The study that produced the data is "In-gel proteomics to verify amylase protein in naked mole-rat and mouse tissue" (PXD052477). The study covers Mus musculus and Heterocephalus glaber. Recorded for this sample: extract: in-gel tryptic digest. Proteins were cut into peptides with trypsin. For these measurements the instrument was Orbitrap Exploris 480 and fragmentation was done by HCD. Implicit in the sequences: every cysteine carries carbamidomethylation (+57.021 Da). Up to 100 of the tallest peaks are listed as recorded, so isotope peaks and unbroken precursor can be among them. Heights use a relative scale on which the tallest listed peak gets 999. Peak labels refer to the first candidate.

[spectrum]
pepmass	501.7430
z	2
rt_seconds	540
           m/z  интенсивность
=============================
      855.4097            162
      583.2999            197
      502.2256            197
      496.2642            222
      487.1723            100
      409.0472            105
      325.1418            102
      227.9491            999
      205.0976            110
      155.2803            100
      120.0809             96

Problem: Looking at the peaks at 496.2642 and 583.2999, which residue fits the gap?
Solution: The gap amounts to 87.0357; the matching residue is serine (S) at residue mass 87.0320.

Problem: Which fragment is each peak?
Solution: 496.2642 y4; 583.2999 y5; 855.4097 y8; 205.0976 b2; 120.0809 F immonium

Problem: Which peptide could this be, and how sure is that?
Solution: FGSQSPSHR [0.99]